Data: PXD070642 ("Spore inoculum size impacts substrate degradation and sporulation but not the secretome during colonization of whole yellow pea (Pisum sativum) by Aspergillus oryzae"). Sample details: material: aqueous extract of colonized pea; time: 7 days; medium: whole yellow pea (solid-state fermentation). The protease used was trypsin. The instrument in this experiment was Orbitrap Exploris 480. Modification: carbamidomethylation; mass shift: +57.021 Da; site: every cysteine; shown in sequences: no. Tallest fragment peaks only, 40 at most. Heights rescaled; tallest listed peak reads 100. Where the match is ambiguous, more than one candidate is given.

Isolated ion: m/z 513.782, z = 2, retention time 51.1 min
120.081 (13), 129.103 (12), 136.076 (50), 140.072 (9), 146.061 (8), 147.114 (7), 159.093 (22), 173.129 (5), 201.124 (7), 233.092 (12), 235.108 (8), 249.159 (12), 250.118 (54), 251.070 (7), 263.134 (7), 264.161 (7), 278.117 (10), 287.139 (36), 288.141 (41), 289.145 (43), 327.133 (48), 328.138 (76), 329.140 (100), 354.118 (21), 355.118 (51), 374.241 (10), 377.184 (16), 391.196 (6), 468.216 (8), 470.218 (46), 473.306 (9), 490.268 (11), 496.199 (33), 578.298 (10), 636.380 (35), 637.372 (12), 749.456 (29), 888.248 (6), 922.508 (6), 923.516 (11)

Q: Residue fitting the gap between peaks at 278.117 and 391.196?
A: The peaks are 113.079 apart, matching leucine or isoleucine (L/I) with residue mass 113.084.

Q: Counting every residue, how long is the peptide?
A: A total of 8 residues.

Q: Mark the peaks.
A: 147.11 y1; 374.24 y3; 473.31 y4; 636.38 y5; 749.46 y6; 278.12 b2; 391.20 b3; 129.10 y1-H2O; 250.12 a2; 377.18 int(YVN); 490.27 int(LYVN); 136.08 imm. Y

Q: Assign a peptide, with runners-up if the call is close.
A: NYLYVNIK
Est. probability: 0.99
Next best: none found

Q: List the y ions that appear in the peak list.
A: y1, y3, y4, y5 and y6.

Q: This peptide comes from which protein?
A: DNA, SC113 (AO090113000080, Q2U5M9, Aspergillus oryzae), residues 25 to 32.

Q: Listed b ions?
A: b2 and b3.

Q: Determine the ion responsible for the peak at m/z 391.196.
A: m/z 391.196 is identified as b3, representing the first 3 residues (NYL), charge 1+.